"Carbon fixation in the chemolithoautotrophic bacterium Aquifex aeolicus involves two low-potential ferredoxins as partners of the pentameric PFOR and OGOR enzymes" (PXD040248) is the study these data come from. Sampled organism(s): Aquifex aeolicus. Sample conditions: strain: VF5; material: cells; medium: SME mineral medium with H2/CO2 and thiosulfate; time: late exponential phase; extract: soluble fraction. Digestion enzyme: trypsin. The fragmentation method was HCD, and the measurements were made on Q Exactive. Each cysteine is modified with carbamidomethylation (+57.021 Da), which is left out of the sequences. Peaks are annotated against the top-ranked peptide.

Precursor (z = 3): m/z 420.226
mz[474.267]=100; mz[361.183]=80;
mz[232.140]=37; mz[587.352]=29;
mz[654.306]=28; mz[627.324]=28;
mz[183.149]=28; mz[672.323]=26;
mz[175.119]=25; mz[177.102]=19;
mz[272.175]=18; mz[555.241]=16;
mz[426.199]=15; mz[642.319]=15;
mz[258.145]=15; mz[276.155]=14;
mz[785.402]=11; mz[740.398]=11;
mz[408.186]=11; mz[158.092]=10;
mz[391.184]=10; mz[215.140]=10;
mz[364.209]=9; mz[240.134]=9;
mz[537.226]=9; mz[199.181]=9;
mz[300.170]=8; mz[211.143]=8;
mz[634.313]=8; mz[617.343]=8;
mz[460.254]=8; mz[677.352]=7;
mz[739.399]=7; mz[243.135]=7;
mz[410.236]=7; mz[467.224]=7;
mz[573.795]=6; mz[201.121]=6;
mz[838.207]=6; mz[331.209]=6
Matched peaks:
158.092,y1-NH3
175.119,y1
215.140,internal IE-CO
232.140,y2
240.134,internal KE-H2O
243.135,internal IE
258.145,internal KE
361.183,y3
426.199,b4-H2O
474.267,y4
555.241,b5-H2O
587.352,y5
654.306,b6-H2O
672.323,b6
785.402,b7
Potential peptides:
1) EGKEEVLIEGR (98%)
Mods: none
Molecular formula: C53H91N15O20
Calculated mass: 1257.6565 Da
Intensity explained: 61%
Backbone bonds with an ion: 5 of 10
Source protein: 3-phosphoshikimate 1-carboxyvinyltransferase (aroA, O67494)
Species: Aquifex aeolicus